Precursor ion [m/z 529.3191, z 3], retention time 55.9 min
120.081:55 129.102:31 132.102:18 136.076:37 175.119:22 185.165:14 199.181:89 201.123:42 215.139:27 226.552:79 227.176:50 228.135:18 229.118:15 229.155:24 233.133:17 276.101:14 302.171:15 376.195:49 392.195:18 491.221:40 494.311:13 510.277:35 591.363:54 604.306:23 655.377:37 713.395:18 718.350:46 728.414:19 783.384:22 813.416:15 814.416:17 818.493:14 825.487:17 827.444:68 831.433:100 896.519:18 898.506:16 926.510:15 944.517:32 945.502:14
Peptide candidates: {"KGVVDGVIGAVPPHLK": "90%"}
Mods: none; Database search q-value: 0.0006; Protein's organism: Fervidobacterium changbaicum; Stretches of unproven order: K1-V7, P13-K16
Fragment assignments: 494.311 is y4 | 591.363 is y5 | 818.493 is y8 | 655.377 is b7 | 825.487 is b9 | 896.519 is b10 | 129.102 is y1-H2O

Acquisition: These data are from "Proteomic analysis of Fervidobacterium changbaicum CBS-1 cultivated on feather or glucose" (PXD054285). Sample organism: Fervidobacterium changbaicum. Sample details: strain: CBS-1; genome: CP026721. The digesting enzyme was trypsin. Mass spectrometer used: Orbitrap Exploris 480.